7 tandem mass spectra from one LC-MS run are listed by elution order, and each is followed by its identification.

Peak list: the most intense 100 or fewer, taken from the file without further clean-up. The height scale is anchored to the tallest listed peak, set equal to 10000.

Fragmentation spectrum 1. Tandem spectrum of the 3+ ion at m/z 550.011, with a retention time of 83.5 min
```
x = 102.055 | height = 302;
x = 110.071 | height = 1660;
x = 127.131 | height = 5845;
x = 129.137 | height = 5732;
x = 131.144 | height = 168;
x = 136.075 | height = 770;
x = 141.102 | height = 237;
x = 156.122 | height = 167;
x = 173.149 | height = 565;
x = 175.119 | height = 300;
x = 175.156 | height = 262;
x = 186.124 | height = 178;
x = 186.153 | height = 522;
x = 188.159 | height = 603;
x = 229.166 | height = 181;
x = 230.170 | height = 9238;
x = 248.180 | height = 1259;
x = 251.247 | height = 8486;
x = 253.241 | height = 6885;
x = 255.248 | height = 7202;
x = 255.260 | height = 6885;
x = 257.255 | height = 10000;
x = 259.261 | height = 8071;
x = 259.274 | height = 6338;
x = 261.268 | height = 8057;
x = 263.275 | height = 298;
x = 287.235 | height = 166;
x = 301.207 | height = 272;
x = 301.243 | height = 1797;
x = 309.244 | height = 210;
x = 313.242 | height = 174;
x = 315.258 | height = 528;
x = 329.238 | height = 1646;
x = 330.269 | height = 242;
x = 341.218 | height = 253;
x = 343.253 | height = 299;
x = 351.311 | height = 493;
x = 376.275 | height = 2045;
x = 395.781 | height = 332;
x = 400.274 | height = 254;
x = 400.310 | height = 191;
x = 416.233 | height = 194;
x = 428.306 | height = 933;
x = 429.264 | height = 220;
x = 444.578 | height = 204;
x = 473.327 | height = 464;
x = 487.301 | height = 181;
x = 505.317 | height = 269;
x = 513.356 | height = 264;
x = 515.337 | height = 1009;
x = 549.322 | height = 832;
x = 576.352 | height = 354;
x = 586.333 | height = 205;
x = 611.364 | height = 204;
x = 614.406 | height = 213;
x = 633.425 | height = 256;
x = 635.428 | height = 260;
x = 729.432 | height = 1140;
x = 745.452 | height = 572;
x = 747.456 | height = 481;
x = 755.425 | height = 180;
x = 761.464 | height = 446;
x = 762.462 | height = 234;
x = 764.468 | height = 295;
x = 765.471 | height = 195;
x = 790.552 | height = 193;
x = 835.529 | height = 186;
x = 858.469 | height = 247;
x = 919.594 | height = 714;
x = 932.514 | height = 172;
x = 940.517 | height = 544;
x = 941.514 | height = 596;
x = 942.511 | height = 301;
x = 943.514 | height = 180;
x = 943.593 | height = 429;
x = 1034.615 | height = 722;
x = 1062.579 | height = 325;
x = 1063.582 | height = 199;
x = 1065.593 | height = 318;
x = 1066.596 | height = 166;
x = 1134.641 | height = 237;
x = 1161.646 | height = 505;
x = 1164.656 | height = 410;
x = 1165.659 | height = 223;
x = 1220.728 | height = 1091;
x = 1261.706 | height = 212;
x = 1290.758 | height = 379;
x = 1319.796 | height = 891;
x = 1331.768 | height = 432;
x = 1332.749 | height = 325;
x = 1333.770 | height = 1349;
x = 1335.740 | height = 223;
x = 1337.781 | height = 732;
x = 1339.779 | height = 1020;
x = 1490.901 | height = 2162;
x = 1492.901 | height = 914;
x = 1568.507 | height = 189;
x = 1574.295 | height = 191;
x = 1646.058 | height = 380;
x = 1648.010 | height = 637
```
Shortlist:
1. [TMT6plex]-VVSVDEGK[TMT6plex]K[TMT6plex] (very likely, 90%)
Modified residues: a TMT 6/10/11-plex tag on the N-terminus, a TMT 6/10/11-plex tag on K8 and a TMT 6/10/11-plex tag on K9
Molecular formula: C65[13C]12H133N14[15N]3O21
Protein's organism: Mytilus galloprovincialis
Fragment assignments: 102.055 is immonium E, 127.131 is reporter ion, 129.137 is reporter ion, 131.144 is reporter ion, 230.170 is whole tag, 301.243 is a1, 329.238 is b1, 376.275 is y1, 395.781 is y3++, 400.310 is a2, 428.306 is b2, 515.337 is b3, 614.406 is b4, 729.432 is b5, 790.552 is y3, 858.469 is b6, 919.594 is y4, 1034.615 is y5, 1220.728 is y7, 1319.796 is y8, 1648.010 is precursor

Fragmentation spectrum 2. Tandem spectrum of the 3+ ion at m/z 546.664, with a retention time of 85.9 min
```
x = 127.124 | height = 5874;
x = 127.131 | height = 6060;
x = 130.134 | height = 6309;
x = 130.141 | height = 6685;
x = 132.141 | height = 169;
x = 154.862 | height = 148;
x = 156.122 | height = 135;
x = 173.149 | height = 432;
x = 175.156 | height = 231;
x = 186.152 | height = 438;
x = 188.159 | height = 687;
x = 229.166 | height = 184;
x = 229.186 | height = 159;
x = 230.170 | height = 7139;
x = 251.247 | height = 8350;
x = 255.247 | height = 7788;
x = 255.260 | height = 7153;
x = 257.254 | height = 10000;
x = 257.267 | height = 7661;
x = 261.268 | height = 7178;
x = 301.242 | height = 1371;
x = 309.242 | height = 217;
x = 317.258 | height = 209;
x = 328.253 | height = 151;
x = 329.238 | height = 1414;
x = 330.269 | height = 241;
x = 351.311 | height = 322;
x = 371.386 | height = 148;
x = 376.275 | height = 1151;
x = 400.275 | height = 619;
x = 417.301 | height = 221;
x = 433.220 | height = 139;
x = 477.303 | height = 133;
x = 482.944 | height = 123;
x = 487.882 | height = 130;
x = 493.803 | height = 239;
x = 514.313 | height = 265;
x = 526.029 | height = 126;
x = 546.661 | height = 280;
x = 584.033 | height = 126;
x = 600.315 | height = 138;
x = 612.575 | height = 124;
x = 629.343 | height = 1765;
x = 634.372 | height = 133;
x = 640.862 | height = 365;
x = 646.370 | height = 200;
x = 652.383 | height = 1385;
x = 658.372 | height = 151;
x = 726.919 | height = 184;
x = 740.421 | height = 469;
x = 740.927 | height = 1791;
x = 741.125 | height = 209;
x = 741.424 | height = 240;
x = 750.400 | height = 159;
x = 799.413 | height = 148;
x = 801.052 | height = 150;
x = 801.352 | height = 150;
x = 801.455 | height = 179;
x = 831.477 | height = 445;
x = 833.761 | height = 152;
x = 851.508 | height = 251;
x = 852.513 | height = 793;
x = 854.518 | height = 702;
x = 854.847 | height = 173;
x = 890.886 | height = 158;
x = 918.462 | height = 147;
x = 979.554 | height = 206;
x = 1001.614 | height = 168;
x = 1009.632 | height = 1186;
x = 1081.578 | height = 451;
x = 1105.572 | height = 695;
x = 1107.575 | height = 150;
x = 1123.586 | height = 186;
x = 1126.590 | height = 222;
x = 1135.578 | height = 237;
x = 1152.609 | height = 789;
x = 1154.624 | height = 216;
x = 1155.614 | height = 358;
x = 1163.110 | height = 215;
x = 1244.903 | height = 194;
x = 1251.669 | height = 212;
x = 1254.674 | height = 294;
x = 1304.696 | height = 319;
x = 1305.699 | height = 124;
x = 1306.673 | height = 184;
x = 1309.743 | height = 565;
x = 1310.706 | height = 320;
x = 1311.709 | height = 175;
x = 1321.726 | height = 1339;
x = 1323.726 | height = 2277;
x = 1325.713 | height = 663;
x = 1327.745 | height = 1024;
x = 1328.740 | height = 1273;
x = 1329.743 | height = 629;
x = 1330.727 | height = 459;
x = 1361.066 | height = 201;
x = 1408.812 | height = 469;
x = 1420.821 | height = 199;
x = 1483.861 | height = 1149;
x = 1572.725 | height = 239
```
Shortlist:
1. [TMT6plex]-VANDK[TMT6plex]FEK[TMT6plex] (very likely, 90%)
Modified residues: a TMT 6/10/11-plex tag on the N-terminus, a TMT 6/10/11-plex tag on K5 and a TMT 6/10/11-plex tag on K8
Molecular formula: C66[13C]12H127N14[15N]3O20
Protein's organism: Mytilus galloprovincialis
Fragment assignments: 127.124 is reporter ion, 127.131 is reporter ion, 130.134 is reporter ion, 130.141 is reporter ion, 230.170 is whole tag, 301.242 is a1, 329.238 is b1, 376.275 is y1, 400.275 is b2, 493.803 is b5++, 514.313 is b3, 546.661 is precursor+++, 629.343 is b4, 634.372 is y3-H2O, 646.370 is y7-H2O++, 652.383 is y3, 1009.632 is y4, 1309.743 is y7

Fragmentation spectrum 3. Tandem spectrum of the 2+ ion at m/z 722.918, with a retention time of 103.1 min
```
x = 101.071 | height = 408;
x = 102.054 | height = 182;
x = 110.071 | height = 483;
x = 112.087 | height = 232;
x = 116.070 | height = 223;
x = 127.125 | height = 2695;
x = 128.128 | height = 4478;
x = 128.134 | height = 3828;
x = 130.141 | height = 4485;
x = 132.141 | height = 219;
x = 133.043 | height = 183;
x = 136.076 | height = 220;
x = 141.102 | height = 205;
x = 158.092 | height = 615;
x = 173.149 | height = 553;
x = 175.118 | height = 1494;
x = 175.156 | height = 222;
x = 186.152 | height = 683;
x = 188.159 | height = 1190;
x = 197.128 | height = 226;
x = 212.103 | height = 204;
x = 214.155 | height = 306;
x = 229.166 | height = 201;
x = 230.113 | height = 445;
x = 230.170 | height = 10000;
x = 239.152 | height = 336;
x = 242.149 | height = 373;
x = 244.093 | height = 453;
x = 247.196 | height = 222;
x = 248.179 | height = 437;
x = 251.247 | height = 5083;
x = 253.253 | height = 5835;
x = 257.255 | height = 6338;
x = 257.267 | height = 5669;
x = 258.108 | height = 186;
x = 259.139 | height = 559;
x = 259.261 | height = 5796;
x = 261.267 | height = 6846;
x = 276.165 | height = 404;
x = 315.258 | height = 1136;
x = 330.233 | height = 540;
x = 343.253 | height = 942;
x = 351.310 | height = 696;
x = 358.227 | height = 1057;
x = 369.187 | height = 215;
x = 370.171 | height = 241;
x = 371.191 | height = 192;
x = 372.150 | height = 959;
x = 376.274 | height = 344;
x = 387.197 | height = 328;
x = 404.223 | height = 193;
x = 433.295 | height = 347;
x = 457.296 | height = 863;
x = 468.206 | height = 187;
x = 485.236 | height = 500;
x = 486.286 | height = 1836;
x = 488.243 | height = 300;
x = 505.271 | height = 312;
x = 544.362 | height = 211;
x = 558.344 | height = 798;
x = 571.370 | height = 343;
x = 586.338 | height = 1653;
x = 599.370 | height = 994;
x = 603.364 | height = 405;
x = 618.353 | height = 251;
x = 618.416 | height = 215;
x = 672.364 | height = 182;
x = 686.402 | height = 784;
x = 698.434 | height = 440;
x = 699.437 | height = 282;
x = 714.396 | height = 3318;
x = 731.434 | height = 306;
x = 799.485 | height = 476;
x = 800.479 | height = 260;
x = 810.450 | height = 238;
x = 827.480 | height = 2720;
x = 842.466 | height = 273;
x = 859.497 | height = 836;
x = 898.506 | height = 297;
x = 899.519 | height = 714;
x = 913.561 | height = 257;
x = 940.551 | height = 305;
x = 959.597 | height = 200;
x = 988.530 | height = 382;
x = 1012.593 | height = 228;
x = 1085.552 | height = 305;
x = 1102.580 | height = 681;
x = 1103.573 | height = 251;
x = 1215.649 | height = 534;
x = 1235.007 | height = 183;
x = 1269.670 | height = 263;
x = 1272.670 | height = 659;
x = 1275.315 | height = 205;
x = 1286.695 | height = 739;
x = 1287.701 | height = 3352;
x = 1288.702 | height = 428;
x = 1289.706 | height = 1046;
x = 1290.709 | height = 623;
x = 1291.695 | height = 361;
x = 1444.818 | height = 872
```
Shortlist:
1. [TMT6plex]-LNEQLITQTR (near certain, 99%)
Modified residues: a TMT 6/10/11-plex tag on the N-terminus
Molecular formula: C59[13C]4H110N17[15N]O20
Protein's organism: Mytilus galloprovincialis
Fragment assignments: 101.071 is immonium Q, 102.054 is immonium E, 112.087 is immonium R-NH3, 127.125 is reporter ion, 128.128 is reporter ion, 128.134 is reporter ion, 130.141 is reporter ion, 158.092 is y1-NH3, 175.118 is y1, 230.170 is whole tag, 259.139 is y2-NH3, 276.165 is y2, 315.258 is a1, 343.253 is b1, 371.191 is int EQL, 372.150 is int NEQ, 387.197 is y3-NH3, 404.223 is y3, 457.296 is b2, 485.236 is int NEQL, 488.243 is y4-NH3, 505.271 is y4, 558.344 is a3, 586.338 is b3, 618.353 is y5, 686.402 is a4, 714.396 is b4, 731.434 is y6, 799.485 is a5, 810.450 is b5-NH3, 827.480 is b5, 842.466 is y7-NH3, 859.497 is y7, 988.530 is y8, 1085.552 is y9-NH3, 1102.580 is y9, 1444.818 is precursor

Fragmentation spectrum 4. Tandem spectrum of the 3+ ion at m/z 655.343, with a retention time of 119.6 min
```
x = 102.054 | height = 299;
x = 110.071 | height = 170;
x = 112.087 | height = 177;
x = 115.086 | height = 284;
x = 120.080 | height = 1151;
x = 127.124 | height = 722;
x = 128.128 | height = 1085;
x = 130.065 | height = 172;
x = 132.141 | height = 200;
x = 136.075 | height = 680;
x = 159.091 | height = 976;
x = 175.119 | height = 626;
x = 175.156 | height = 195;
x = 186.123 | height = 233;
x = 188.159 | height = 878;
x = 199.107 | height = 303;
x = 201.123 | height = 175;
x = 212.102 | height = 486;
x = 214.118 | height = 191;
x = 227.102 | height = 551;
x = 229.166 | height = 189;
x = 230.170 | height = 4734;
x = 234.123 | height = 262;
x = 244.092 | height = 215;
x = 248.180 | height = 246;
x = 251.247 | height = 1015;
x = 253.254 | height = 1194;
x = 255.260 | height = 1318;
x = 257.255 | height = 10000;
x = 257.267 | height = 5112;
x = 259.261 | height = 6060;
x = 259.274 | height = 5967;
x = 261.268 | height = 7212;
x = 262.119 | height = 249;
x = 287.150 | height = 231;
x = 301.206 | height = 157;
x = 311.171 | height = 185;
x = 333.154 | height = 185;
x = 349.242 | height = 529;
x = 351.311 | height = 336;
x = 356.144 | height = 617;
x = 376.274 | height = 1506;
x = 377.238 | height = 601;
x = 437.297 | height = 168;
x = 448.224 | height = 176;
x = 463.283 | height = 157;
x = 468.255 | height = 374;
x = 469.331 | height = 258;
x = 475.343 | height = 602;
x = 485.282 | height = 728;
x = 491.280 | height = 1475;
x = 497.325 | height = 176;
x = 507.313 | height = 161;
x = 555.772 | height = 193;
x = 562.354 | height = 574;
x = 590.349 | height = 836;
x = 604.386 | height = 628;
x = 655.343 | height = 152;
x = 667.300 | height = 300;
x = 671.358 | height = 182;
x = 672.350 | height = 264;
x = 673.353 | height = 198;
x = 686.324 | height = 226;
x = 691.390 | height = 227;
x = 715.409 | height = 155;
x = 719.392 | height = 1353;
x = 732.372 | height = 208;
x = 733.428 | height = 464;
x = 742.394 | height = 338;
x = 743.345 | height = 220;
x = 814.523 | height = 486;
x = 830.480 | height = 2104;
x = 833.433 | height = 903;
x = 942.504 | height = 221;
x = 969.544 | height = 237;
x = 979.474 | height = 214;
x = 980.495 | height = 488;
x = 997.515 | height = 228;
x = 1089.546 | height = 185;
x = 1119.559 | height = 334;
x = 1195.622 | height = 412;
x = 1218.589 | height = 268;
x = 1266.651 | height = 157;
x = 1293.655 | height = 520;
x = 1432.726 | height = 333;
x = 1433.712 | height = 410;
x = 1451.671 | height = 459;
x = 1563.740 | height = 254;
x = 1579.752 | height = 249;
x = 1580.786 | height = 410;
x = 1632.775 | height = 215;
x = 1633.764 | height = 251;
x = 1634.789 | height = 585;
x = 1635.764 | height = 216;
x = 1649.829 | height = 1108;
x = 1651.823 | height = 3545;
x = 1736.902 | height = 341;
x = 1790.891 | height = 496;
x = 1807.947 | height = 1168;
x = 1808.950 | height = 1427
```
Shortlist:
1. [TMT6plex]-SDRDGYVSIAWPNVR (very likely, 90%)
Modified residues: a TMT 6/10/11-plex tag on the N-terminus
Molecular formula: C84[13C]4H135N24[15N]O26
Fragment assignments: 112.087 is immonium R-NH3, 127.124 is reporter ion, 128.128 is reporter ion, 136.075 is immonium Y, 159.091 is immonium W, 175.119 is y1, 230.170 is whole tag, 468.255 is y4-NH3, 485.282 is y4, 655.343 is precursor+++, 671.358 is y5, 686.324 is b4-NH3, 742.394 is y6, 743.345 is b5-NH3, 942.504 is y8, 1293.655 is b10
Likely also present: [TMT6plex]-FNVENFRPEEVK[TMT6plex]/3 at m/z 656.03, with 376.274 is y1, 475.343 is y2, 491.280 is b2, 590.349 is b3, 604.386 is y3, 719.392 is b4, 733.428 is y4, 830.480 is y5, 833.433 is b5, 980.495 is b6

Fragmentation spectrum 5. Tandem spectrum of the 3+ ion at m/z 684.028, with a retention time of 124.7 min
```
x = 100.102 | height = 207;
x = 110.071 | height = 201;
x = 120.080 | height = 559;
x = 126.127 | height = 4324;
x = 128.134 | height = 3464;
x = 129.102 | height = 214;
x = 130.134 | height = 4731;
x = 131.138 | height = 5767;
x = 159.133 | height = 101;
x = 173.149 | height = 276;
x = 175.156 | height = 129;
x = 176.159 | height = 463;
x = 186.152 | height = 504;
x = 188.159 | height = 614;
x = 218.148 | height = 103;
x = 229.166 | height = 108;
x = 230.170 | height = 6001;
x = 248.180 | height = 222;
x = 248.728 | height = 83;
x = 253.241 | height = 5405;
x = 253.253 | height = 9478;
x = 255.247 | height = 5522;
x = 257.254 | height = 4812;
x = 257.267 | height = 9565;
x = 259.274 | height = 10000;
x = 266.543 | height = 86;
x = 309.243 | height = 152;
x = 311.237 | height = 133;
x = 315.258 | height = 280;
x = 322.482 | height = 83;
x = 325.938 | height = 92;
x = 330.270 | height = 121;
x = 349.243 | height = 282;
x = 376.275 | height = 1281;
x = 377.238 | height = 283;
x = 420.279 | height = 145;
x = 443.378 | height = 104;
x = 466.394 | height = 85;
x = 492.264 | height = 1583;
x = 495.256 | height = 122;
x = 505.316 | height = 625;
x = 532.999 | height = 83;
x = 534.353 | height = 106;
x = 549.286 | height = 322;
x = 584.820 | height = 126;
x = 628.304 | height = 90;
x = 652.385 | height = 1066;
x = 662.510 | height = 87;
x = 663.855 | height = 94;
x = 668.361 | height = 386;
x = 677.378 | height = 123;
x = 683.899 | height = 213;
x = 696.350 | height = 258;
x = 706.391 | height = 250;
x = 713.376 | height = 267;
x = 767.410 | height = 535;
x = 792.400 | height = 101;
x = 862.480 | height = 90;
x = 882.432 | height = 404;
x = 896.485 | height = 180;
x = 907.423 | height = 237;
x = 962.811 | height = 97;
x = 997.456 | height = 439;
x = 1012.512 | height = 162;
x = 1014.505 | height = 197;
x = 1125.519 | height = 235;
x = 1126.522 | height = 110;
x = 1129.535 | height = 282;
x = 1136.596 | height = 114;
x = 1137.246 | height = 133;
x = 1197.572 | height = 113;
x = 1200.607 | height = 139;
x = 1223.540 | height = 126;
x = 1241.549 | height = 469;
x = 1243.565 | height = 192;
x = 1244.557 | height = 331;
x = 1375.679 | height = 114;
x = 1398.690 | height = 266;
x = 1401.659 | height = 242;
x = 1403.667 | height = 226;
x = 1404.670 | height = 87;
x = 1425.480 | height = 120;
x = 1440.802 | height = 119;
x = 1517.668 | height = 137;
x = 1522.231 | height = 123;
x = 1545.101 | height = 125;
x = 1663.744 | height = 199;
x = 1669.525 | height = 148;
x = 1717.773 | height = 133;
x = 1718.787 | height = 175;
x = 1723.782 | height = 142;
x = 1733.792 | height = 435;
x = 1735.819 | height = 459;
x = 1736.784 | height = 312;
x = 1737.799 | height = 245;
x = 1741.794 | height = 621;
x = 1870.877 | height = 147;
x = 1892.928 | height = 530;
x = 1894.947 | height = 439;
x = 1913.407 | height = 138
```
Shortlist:
1. [TMT6plex]-FDGFK[TMT6plex]DDDFEK[TMT6plex] (very likely, 90%)
Modified residues: a TMT 6/10/11-plex tag on the N-terminus, a TMT 6/10/11-plex tag on K5 and a TMT 6/10/11-plex tag on K11
Molecular formula: C86[13C]12H143N16[15N]3O28
Fragment assignments: 120.080 is immonium F, 126.127 is reporter ion, 128.134 is reporter ion, 130.134 is reporter ion, 131.138 is reporter ion, 230.170 is whole tag, 349.243 is a1, 376.275 is y1, 377.238 is b1, 492.264 is b2, 505.316 is y2, 549.286 is b3, 584.820 is b6++, 652.385 is y3, 668.361 is a4, 696.350 is b4, 767.410 is y4, 882.432 is y5, 997.456 is y6, 1398.690 is b8

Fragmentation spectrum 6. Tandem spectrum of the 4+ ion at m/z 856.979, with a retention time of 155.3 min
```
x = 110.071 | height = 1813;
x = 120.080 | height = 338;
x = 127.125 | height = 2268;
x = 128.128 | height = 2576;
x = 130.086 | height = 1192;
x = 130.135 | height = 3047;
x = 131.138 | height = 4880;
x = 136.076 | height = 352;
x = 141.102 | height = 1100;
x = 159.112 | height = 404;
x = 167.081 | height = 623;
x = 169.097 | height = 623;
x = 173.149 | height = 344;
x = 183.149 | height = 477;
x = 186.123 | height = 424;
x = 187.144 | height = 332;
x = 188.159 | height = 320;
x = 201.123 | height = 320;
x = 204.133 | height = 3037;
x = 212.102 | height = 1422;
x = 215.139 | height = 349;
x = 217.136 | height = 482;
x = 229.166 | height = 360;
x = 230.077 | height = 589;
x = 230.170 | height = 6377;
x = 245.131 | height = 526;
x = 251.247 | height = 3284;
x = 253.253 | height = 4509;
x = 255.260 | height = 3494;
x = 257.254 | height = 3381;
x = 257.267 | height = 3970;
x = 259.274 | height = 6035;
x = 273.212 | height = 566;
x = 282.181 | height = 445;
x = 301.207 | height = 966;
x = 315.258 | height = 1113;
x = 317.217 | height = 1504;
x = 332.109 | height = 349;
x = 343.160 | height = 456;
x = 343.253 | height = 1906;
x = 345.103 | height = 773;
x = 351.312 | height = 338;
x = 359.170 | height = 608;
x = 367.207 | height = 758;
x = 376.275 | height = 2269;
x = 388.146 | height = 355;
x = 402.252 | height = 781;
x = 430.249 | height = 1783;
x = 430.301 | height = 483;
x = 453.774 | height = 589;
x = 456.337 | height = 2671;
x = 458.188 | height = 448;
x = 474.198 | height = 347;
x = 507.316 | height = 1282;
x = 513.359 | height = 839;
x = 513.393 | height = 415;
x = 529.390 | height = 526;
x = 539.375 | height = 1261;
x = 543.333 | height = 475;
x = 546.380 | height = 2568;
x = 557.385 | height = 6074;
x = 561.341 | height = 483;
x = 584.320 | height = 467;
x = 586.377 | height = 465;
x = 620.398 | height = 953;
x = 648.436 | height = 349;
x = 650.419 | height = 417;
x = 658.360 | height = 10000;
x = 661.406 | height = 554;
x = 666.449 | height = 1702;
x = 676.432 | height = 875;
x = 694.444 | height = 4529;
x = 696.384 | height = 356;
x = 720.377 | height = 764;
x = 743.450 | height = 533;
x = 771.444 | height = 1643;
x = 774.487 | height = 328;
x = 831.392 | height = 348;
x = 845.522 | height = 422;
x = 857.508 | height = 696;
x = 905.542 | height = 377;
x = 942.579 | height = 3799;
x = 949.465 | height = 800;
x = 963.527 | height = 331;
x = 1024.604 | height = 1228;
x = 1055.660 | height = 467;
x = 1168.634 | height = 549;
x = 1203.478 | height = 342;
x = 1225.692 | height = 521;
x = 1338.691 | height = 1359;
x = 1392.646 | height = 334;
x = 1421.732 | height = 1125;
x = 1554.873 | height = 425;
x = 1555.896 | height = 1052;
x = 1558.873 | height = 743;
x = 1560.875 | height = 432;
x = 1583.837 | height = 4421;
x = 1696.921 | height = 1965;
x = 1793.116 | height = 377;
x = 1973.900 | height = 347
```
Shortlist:
1. [TMT6plex]-HSLEGK[TMT6plex]DAATDLVIQNPLTDDIIMK[TMT6plex] (very likely, 90%)
Modified residues: a TMT 6/10/11-plex tag on the N-terminus, a TMT 6/10/11-plex tag on K6 and a TMT 6/10/11-plex tag on K25
Molecular formula: C142[13C]12H257N34[15N]3O47S
Protein's organism: Mytilus galloprovincialis
Fragment assignments: 110.071 is immonium H, 127.125 is reporter ion, 128.128 is reporter ion, 130.135 is reporter ion, 131.138 is reporter ion, 230.170 is whole tag, 376.275 is y1, 507.316 is y2, 620.398 is y3, 696.384 is b4, 963.527 is y6, 1225.692 is b7, 1583.837 is b11, 1696.921 is b12

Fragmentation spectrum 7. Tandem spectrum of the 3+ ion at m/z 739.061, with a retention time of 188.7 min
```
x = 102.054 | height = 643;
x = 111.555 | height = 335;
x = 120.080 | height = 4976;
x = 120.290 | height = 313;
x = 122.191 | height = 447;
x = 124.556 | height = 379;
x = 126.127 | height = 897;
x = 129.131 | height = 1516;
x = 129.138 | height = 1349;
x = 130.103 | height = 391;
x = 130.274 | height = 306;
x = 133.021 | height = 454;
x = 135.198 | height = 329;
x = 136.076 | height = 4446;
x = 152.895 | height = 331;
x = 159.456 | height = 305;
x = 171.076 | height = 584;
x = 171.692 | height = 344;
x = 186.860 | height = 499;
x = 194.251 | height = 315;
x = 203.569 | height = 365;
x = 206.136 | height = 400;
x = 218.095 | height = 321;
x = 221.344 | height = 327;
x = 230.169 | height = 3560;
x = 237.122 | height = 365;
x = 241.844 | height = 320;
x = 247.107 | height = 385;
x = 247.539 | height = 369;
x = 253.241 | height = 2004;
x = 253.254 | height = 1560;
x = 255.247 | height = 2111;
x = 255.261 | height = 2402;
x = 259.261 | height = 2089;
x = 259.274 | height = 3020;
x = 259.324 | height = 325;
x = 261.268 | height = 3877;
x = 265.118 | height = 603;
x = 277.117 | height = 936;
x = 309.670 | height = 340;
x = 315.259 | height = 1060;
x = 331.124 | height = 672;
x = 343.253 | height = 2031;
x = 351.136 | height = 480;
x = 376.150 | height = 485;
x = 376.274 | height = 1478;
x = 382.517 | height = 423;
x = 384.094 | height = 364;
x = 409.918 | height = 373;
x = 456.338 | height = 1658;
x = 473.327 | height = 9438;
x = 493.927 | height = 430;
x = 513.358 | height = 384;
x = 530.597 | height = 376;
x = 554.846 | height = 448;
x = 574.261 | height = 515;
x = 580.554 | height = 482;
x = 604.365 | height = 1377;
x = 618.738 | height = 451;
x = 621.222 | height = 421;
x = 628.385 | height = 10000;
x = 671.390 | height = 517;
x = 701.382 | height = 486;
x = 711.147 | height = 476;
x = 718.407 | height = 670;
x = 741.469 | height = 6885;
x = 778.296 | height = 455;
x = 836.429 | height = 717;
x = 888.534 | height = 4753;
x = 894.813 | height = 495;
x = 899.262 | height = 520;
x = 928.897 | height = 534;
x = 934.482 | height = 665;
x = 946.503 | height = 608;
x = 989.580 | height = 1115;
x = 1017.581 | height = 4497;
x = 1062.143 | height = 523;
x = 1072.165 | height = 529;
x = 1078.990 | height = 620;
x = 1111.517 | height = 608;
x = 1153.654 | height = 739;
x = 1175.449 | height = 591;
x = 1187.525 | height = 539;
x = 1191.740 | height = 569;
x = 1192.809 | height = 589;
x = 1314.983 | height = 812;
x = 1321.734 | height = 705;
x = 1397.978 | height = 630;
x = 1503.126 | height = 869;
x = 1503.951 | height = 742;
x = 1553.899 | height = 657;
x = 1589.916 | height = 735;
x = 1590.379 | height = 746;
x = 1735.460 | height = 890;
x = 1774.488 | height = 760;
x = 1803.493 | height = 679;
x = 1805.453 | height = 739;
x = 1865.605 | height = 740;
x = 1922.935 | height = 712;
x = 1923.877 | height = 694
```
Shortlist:
1. [TMT6plex]-IIGDIFEYTSENMPK[TMT6plex] (near certain, 99%)
Modified residues: a TMT 6/10/11-plex tag on the N-terminus and a TMT 6/10/11-plex tag on K15
Molecular formula: C95[13C]8H161N19[15N]2O30S
Protein's organism: Mytilus galloprovincialis
Fragment assignments: 102.054 is immonium E, 120.080 is immonium F, 126.127 is reporter ion, 129.131 is reporter ion, 129.138 is reporter ion, 136.076 is immonium Y, 230.169 is whole tag, 237.122 is int YT-CO, 247.107 is int YT-H2O, 265.118 is int YT, 277.117 is int FE, 315.259 is a1, 331.124 is int SEN, 343.253 is b1, 376.274 is y1, 456.338 is b2, 473.327 is y2, 513.358 is b3, 604.365 is y3, 628.385 is b4, 701.382 is y4-NH3, 718.407 is y4, 741.469 is b5, 888.534 is b6, 934.482 is y6, 989.580 is a7, 1017.581 is b7

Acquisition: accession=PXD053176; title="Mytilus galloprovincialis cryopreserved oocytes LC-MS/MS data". The sample originates from Mytilus galloprovincialis. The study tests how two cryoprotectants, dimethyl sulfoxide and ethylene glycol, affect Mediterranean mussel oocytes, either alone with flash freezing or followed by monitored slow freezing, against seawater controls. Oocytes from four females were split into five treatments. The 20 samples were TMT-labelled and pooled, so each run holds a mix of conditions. Protein extraction, acetone precipitation, TCEP reduction, iodoacetamide alkylation, trypsin digestion, TMT10plex labelling, multiplexing and pre-fractionation into 8 fractions; LC-ESI-MS/MS on an LTQ Orbitrap Elite. Sample conditions: material: oocytes; multiplexed conditions: seawater control, DMSO 1.5 M, ethylene glycol 1.5 M, each cryoprotectant with flash freezing or monitored slow freezing; fraction: 5. Digest: trypsin. Analysis was carried out on LTQ Orbitrap Elite.